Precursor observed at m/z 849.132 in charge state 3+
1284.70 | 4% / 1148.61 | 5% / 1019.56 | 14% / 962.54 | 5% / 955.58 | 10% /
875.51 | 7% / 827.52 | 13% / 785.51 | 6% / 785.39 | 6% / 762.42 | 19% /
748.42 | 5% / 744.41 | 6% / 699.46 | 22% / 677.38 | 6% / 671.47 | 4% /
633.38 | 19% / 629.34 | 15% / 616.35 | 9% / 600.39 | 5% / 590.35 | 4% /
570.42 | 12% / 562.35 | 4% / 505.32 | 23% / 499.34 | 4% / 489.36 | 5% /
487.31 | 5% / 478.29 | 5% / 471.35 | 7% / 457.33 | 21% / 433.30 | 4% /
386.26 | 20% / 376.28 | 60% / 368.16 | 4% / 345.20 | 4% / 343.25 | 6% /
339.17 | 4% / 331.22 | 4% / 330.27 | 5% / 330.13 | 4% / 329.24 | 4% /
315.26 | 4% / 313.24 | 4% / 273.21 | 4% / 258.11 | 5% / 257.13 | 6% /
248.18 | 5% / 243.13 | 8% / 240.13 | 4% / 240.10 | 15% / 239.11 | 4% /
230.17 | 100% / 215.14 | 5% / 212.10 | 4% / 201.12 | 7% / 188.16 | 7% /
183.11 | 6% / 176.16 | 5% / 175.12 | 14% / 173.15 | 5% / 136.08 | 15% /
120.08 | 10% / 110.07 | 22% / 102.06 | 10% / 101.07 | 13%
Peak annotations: 376.28 -> y1; 505.32 -> y2; 633.38 -> y3; 762.42 -> y4; 875.51 -> y5; 962.54 -> y6; 1019.56 -> y7; 1148.61 -> y8; 457.33 -> b2; 570.42 -> b3; 699.46 -> b4; 827.52 -> b5; 955.58 -> b6; 478.29 -> b6 2+; 1284.70 -> b9; 487.31 -> y2-H2O; 616.35 -> y3-NH3; 744.41 -> y4-H2O; 671.47 -> a4; 330.13 -> int VDD; 600.39 -> int K[TMT6plex]LE; 101.07 -> imm. Q; 102.06 -> imm. E; 230.17 -> whole tag
Candidate: VK[TMT6plex]LEQQVDDLEGSLEQEK[TMT6plex]
Certainty: 99%
Modifications: a TMT 6/10/11-plex tag on K2 and a TMT 6/10/11-plex tag on K18
Calculated monoisotopic mass: 2544.3689 Da
Bond coverage: 14 of 17
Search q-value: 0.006
Measured neutral mass: 2544.374 Da

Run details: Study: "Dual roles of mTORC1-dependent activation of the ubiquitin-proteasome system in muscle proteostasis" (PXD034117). The analysed material came from Mus musculus. The sample: material: skeletal muscle. Digested with trypsin. The experiment used Q Exactive HF as its mass spectrometer.